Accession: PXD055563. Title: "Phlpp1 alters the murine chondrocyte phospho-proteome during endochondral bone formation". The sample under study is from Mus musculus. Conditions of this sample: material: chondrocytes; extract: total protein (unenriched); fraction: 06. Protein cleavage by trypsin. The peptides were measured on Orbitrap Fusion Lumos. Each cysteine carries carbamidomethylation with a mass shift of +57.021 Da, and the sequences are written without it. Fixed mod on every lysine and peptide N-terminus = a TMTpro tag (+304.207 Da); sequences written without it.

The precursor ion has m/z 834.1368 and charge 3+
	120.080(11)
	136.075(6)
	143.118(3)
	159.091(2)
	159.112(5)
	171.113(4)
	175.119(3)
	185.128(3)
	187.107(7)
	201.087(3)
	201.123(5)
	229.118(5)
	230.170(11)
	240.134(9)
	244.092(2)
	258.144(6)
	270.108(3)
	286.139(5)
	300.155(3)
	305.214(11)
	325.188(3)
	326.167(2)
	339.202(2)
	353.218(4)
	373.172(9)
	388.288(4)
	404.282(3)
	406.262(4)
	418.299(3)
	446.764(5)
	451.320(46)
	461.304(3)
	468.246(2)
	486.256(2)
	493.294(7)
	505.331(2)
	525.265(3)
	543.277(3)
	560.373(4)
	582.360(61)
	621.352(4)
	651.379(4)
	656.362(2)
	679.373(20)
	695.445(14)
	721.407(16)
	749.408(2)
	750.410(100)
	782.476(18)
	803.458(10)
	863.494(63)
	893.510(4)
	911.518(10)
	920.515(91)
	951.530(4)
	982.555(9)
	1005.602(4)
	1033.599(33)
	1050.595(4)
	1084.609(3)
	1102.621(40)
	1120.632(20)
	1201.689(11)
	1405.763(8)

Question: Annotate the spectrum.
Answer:
451.320 y1
582.360 y2
695.445 y3
782.476 y4
911.518 y5
982.555 y6
406.262 b1
493.294 b2
679.373 b3
750.410 b4
863.494 b5
920.515 b6
1033.599 b7
1120.632 b8
1405.763 b11
893.510 y5-H2O
1102.621 b8-H2O
1201.689 b9-H2O
651.379 a3
1005.602 a7
143.118 IG-CO internal
159.112 SV-CO internal
171.113 IG internal
185.128 AI internal
187.107 SV internal
201.087 AE internal
201.123 LS internal
229.118 DL internal
240.134 GLS-H2O internal
258.144 GLS internal
286.139 VAD internal
300.155 ADL internal
373.172 SVAD internal
159.091 imm. W
305.214 cleaved tag

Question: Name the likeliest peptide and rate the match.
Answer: TSWAIGLSVADLAESIMK
Match probability: 99%

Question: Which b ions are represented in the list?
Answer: b1, b2, b3, b4, b5, b6, b7, b8 and b11.

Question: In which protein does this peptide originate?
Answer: L-lactate dehydrogenase A chain (Ldha, P06151), residues 248 to 265.